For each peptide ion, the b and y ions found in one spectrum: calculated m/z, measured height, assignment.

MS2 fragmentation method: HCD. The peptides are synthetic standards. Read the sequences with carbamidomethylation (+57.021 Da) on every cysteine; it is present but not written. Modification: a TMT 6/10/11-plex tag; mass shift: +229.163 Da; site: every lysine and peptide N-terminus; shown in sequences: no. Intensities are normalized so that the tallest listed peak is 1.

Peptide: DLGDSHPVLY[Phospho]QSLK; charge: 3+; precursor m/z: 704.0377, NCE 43
- 345.197(0.440) "b1"
- 376.276(0.880) "y1"
- 427.714(0.570) "b6²⁺"
- 458.281(0.150) "b2"
- 476.240(0.120) "b7²⁺"
- 489.360(0.280) "y2"
- 515.303(0.130) "b3"
- 525.775(0.140) "b8²⁺"
- 576.392(0.400) "y3"
- 582.317(0.040) "b9²⁺"
- 628.846(0.020) "y8²⁺"
- 630.330(1.000) "b4"
- 704.450(0.180) "y4"
- 717.362(0.770) "b5"
- 854.421(0.200) "b6"
- 947.480(0.120) "y5"
- 1060.564(0.090) "y6"
- 1159.633(0.010) "y7"
- 1256.685(0.020) "y8"

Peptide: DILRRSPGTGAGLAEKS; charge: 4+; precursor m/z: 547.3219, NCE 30
- 106.050(0.045) "y1"
- 332.197(0.045) "y4²⁺"
- 345.197(0.136) "b1"
- 451.932(0.091) "b11³⁺"
- 463.308(0.545) "y2"
- 470.939(0.409) "b12³⁺"
- 508.633(1.000) "b13³⁺"
- 532.312(0.864) "b14³⁺"
- 575.327(0.591) "b15³⁺"
- 592.350(0.409) "y3"
- 614.697(0.182) "y16³⁺"
- 663.387(0.364) "y4"
- 677.394(0.136) "b11²⁺"
- 694.413(0.045) "b16³⁺"
- 705.904(0.273) "b12²⁺"
- 762.446(0.182) "b13²⁺"
- 797.965(0.045) "b14²⁺"

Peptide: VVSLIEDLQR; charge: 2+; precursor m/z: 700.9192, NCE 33
- 175.119(0.360) "y1"
- 303.178(0.050) "y2"
- 329.239(0.570) "b1"
- 416.262(1.000) "y3"
- 428.307(0.290) "b2"
- 515.339(0.130) "b3"
- 531.289(0.210) "y4"
- 628.423(0.250) "b4"
- 660.331(0.080) "y5"
- 741.507(0.230) "b5"
- 773.415(0.080) "y6"
- 870.550(0.170) "b6"
- 886.499(0.060) "y7"
- 973.531(0.190) "y8"
- 985.577(0.560) "b7"
- 1072.600(0.320) "y9"
- 1098.661(0.100) "b8"
- 1226.719(0.050) "b9"

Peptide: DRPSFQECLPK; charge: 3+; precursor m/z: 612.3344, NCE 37
- 237.168(0.150) "y2²⁺"
- 251.153(0.030) "b2²⁺"
- 343.195(0.020) "b4²⁺"
- 345.197(0.080) "b1"
- 376.276(0.210) "y1"
- 416.729(0.030) "b5²⁺"
- 473.328(1.000) "y2"
- 480.759(0.100) "b6²⁺"
- 501.298(0.040) "b2"
- 545.280(0.190) "b7²⁺"
- 586.413(0.090) "y3"
- 625.295(0.390) "b8²⁺"
- 667.852(0.160) "y9²⁺"
- 681.837(0.110) "b9²⁺"
- 745.903(0.070) "y10²⁺"
- 746.443(0.130) "y4"
- 875.486(0.060) "y5"
- 960.510(0.040) "b6"
- 1003.544(0.020) "y6"
- 1089.553(0.060) "b7"
- 1249.583(0.050) "b8"
- 1334.698(0.180) "y9"
- 1362.667(0.070) "b9"

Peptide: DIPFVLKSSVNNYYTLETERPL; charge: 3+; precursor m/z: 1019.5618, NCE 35
- 229.155(0.150) "y2"
- 345.197(1.000) "b1"
- 385.256(0.140) "y3"
- 458.281(0.630) "b2"
- 555.334(0.040) "b3"
- 615.346(0.170) "y5"
- 636.410(0.280) "b7²⁺"
- 679.926(0.130) "b8²⁺"
- 702.402(0.150) "b4"
- 723.442(0.200) "b9²⁺"
- 744.389(0.090) "y6"
- 772.976(0.110) "b10²⁺"
- 801.471(0.160) "b5"
- 829.998(0.180) "b11²⁺"
- 857.473(0.060) "y7"
- 887.019(0.190) "b12²⁺"
- 914.555(0.070) "b6"
- 958.520(0.080) "y8"
- 968.551(0.150) "b13²⁺"
- 1050.083(0.160) "b14²⁺"
- 1072.065(0.100) "y16²⁺"
- 1100.606(0.090) "b15²⁺"
- 1121.584(0.140) "y9"
- 1128.607(0.110) "y17²⁺"
- 1157.148(0.060) "b16²⁺"
- 1221.670(0.070) "b17²⁺"
- 1300.202(0.350) "y20²⁺"
- 1356.744(0.100) "y21²⁺"
- 1398.690(0.080) "y11"
- 1512.733(0.090) "y12"

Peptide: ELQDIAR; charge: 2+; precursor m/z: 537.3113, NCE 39
- 175.119(1.000) "y1"
- 246.156(0.100) "y2"
- 359.240(0.950) "y3"
- 472.297(0.200) "b2"
- 474.267(0.050) "y4"
- 600.355(0.120) "b3"
- 602.326(0.040) "y5"
- 715.382(0.970) "b4"
- 828.466(0.120) "b5"
- 899.504(0.080) "b6"

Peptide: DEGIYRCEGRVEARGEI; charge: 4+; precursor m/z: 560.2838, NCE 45
- 132.102(0.150) "y1"
- 345.197(0.610) "b1"
- 474.240(0.440) "b2"
- 482.258(0.140) "b6²⁺"
- 489.240(0.150) "b10³⁺"
- 493.773(0.210) "y9²⁺"
- 531.261(1.000) "b3"
- 532.263(0.640) "y13³⁺"
- 545.304(0.270) "y5"
- 558.294(0.050) "y10²⁺"
- 562.274(0.070) "b7²⁺"
- 565.277(0.140) "b12³⁺"
- 588.956(0.140) "b13³⁺"
- 626.795(0.140) "b8²⁺"
- 631.979(0.050) "y16³⁺"
- 638.309(0.180) "y11²⁺"
- 644.345(0.340) "b4"
- 655.306(0.100) "b9²⁺"
- 674.347(0.210) "y6"
- 773.415(0.120) "y7"
- 807.409(0.060) "b5"
- 882.930(0.050) "b13²⁺"

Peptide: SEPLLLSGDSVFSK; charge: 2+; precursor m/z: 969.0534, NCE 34
- 317.202(0.230) "b1"
- 376.276(0.230) "y1"
- 446.245(1.000) "b2"
- 463.308(0.290) "y2"
- 543.298(0.080) "b3"
- 610.376(0.300) "y3"
- 656.382(0.280) "b4"
- 709.445(0.060) "y4"
- 746.435(0.040) "y12²⁺"
- 769.466(0.360) "b5"
- 796.477(0.340) "y5"
- 882.550(0.240) "b6"
- 911.504(0.040) "y6"
- 1026.603(0.020) "b8"
- 1055.557(0.300) "y8"
- 1141.630(0.160) "b9"
- 1168.641(0.190) "y9"
- 1228.662(0.040) "b10"
- 1281.725(0.090) "y10"
- 1327.731(0.040) "b11"
- 1394.809(0.020) "y11"
- 1474.799(0.030) "b12"
- 1491.862(0.180) "y12"
- 1620.905(0.020) "y13"

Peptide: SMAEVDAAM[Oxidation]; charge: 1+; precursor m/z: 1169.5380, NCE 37
- 166.053(0.050) "y1"
- 317.202(0.350) "b1"
- 448.243(0.420) "b2"
- 519.280(0.480) "b3"
- 648.322(1.000) "b4"
- 747.391(0.210) "b5"
- 862.418(0.860) "b6"
- 933.455(0.250) "b7"
- 1004.492(0.050) "b8"